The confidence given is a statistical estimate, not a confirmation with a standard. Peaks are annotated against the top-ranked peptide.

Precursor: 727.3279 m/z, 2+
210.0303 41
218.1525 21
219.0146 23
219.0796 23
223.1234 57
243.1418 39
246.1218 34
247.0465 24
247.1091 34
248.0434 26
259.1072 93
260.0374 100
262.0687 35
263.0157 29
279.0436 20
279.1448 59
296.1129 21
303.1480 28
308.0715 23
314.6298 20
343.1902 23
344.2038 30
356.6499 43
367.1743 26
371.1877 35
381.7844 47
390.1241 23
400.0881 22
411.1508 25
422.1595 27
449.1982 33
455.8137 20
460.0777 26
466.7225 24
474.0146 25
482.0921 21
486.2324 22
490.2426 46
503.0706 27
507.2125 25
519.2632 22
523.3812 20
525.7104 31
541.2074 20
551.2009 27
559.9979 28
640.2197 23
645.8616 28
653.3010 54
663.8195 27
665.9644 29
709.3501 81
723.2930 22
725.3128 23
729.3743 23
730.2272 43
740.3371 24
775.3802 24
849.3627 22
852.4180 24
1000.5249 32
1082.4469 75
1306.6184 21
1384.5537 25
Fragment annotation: 259.1072 b3, 1082.4469 y8, 653.3010 y4, 490.2426 y3, 740.3371 y5, 486.2324 b5
Ranking:
- GSNLNNNSYWER (0.99)
Modifications: none | Molecular formula: C61H88N20O22 | Precursor error: +2.1 ppm | Bonds covered: 6 of 11 | Species: Saccharomyces cerevisiae

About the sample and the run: Taxonomy: Saccharomyces cerevisiae. Recorded for this sample: material: mitochondria. The proteins had been digested by trypsin. Run on impact II. The peak lists were processed by MaxQuant, which moves fragments of known charge to their 1+ m/z.